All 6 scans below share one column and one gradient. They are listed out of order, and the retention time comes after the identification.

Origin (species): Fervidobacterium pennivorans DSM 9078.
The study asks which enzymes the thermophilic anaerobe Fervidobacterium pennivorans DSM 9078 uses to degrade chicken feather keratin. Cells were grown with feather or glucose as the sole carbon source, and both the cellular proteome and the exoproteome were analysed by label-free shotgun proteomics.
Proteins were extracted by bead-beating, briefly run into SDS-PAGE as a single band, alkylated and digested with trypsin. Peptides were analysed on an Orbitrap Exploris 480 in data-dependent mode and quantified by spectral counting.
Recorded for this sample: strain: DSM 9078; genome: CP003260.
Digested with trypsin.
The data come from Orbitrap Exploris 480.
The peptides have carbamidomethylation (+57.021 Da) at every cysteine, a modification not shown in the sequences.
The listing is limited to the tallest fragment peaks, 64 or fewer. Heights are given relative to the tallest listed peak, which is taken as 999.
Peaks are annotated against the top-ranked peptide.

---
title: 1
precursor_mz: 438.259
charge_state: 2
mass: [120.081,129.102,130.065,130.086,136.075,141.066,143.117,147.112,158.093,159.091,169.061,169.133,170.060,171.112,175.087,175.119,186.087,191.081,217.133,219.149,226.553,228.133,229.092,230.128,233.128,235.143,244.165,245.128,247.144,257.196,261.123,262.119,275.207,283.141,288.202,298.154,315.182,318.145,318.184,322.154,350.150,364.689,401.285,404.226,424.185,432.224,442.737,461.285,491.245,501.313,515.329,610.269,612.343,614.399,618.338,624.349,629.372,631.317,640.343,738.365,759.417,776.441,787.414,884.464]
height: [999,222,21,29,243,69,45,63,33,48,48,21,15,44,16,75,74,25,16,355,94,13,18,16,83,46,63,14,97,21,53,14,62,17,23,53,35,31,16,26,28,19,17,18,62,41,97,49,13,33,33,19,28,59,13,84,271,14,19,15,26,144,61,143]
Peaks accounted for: imm(F) = 120.081, y1-NH3 = 158.093, y1 = 175.119, a2 = 219.149, internal-NL = 228.133, internal-NN = 229.092, b2 = 247.144, internal-FN = 262.119, y2 = 288.202, y3 = 401.285, y4 = 515.329, y5-NH3 = 612.343, y5 = 629.372, y6-NH3 = 759.417, y6 = 776.441
Sequence: VFNNLIR
Est. probability: 99%
Likely also present: FVANPYYWKK/3 at m/z 439.23, with y1 = 147.112, y2 = 275.207, b4 = 432.224, y3 = 461.285, y4 = 624.349, y5 = 787.414, y6 = 884.464
tR = 50.0 min

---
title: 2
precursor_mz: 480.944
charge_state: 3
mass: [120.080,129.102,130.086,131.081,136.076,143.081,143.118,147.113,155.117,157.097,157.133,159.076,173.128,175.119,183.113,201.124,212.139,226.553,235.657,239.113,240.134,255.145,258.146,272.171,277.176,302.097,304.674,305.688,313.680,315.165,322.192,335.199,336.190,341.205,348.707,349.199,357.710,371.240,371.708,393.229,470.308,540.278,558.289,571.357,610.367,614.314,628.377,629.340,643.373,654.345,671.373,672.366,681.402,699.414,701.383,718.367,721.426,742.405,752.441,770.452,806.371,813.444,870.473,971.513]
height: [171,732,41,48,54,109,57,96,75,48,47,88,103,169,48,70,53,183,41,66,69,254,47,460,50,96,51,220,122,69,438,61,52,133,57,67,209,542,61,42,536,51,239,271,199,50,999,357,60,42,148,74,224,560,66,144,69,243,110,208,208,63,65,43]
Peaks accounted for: b2++ = 129.102, internal-GT-CO = 131.081, internal-AA = 143.081, internal-GT = 159.076, internal-TV-CO = 173.128, y1 = 175.119, internal-TV-H2O = 183.113, internal-TV = 201.124, y4++ = 235.657, internal-GTV-H2O = 240.134, y2-NH3 = 255.145, internal-GTV = 258.146, y2 = 272.171, y5-H2O++ = 277.176, internal-DGE = 302.097, y6-H2O++ = 305.688, b6++ = 336.190, y7-H2O++ = 341.205, y3 = 371.240, b7++ = 371.708, y4 = 470.308, b5-H2O = 540.278, b5 = 558.289, y5 = 571.357, y6-H2O = 610.367, y6 = 628.377, a6 = 643.373, b6-NH3 = 654.345, b6 = 671.373, y7-H2O = 681.402, y7 = 699.414, b7 = 742.405, y8-H2O = 752.441, y8 = 770.452, b8 = 813.444, b9 = 870.473, b10 = 971.513
Sequence: KKDGEIAAGTVVPR
Est. probability: 99%
tR = 22.1 min

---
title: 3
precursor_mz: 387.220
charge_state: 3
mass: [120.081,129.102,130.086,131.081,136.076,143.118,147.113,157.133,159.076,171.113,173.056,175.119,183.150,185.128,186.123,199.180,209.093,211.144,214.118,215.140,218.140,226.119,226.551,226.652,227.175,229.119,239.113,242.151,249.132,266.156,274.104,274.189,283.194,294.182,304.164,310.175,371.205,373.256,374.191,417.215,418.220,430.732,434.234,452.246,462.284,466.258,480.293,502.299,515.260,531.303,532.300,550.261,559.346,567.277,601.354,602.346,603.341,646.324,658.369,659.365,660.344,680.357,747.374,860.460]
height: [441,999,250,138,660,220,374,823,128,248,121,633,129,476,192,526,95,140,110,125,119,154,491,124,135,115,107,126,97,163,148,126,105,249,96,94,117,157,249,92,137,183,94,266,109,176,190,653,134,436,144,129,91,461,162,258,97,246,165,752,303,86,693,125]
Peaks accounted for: imm(F) = 120.081, y1-H2O = 129.102, y1-NH3 = 130.086, y1 = 147.113, b2-NH3 = 249.132, b2 = 266.156, y2 = 294.182, y4-H2O = 434.234, y4 = 452.246, b4-H2O = 462.284, b4 = 480.293, y5 = 567.277, y6 = 680.357
Sequence: KHTLIDGTFK
Est. probability: 99%
tR = 25.7 min

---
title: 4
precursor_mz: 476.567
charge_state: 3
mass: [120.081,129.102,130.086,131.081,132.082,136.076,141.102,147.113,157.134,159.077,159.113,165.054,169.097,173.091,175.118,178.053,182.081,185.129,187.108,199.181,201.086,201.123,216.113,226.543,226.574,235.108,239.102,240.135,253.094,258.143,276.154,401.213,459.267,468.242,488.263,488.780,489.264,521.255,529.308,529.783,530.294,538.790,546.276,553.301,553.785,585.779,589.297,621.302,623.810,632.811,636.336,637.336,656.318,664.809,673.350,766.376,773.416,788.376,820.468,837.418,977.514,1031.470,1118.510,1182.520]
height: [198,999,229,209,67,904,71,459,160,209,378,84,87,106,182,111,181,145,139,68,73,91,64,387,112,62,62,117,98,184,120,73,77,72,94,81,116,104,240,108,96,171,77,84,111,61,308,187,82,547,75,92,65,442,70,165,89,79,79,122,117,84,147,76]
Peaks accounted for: y1-H2O = 129.102, y1-NH3 = 130.086, imm(Y) = 136.076, y1 = 147.113, a2 = 159.113, b2-H2O = 169.097, b2 = 187.108, b3-H2O = 240.135, b3 = 258.143, y2 = 276.154, y8++ = 521.255, y9++ = 585.779, y10-CH4SO++ = 589.297, y10++ = 621.302, y11-CH4SO++ = 632.811, y11++ = 664.809
Sequence: VSAEGLREM[Oxidation]YEK
Est. probability: 99%
tR = 34.0 min

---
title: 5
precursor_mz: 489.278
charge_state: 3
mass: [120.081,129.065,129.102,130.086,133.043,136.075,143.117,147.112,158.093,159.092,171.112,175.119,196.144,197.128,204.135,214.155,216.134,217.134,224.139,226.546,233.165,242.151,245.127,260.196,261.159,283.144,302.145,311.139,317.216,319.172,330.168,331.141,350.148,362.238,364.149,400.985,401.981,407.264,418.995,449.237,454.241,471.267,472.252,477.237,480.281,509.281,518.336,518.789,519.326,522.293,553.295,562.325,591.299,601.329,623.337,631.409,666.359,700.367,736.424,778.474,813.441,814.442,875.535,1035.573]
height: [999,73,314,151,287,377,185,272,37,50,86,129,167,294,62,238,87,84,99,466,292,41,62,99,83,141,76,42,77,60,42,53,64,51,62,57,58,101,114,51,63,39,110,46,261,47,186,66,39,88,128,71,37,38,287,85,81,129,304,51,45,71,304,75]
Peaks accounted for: imm(F) = 120.081, y1-H2O = 129.102, y1-NH3 = 130.086, imm(C(cam)) = 133.043, y1 = 147.112, a2 = 233.165, b2 = 261.159, internal-GIC = 331.141, y3 = 362.238, y9-H2O++ = 509.281, y5 = 518.336, b5 = 591.299, internal-PFLGVS = 601.329, y6 = 631.409, y7 = 778.474, y8 = 875.535, y9 = 1035.573
Sequence: FLGICPFLGVSKK
Est. probability: 99%
tR = 76.4 min

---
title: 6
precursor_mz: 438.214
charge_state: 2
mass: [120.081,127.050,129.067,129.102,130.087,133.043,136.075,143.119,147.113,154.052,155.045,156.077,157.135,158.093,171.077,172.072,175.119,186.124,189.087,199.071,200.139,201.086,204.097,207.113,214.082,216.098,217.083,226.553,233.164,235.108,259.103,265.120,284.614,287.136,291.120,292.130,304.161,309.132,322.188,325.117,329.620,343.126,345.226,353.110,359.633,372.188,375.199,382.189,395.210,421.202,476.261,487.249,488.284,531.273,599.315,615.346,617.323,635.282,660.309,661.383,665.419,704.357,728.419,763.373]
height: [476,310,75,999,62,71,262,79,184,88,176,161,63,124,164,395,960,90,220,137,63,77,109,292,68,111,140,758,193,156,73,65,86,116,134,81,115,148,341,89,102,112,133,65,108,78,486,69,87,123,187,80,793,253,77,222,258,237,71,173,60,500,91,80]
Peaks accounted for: b2-NH3 = 155.045, y1-NH3 = 158.093, b2 = 172.072, y1 = 175.119, b3 = 259.103, y2-NH3 = 287.136, y2 = 304.161, y3 = 375.199, y4 = 488.284, y5-H2O = 599.315, y5 = 617.323, y6 = 704.357
Sequence: GNSELAER
Est. probability: 99%
tR = 15.1 min